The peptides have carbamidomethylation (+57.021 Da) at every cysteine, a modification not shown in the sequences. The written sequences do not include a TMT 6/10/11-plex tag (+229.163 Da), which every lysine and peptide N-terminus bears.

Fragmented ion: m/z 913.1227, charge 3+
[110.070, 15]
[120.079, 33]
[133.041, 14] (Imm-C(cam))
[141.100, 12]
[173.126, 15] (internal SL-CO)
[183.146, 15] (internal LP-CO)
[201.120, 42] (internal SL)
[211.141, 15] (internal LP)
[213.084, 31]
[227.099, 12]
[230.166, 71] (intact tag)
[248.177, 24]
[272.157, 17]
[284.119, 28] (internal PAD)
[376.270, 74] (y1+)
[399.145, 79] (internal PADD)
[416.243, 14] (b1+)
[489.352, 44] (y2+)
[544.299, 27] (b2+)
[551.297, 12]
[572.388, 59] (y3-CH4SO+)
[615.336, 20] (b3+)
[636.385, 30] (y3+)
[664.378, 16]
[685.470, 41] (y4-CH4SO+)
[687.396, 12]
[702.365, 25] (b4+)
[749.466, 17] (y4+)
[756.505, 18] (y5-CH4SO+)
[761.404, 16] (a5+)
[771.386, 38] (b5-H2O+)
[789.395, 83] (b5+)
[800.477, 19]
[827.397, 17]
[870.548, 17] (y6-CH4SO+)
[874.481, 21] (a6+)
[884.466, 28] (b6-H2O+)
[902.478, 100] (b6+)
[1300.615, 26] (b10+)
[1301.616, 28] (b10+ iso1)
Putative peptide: WQASSLPADDLCTENAIM[+15.9949]LK [0.99]
Mods: oxidation on M18; Molecular formula: C113[13C]8H195N27[15N]2O38S2; Calculated mass: 2736.3868 Da; Mass error: -14.8 ppm; Share of listed intensity explained: 82%; Order not fixed by the main ion series: P7-D10, L11-A16

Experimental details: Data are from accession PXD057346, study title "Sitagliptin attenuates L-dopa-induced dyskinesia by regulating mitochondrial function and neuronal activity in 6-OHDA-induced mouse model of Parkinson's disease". The sample was obtained from Mus musculus. Sample conditions: run type: fraction series; material: striatum; mixed conditions: vehicle + L-dopa and sitagliptin + L-dopa; fraction: fraction 01. Digestion enzyme: trypsin. The peptide ions were fragmented by HCD; the mass spectrometer was Orbitrap Exploris 240.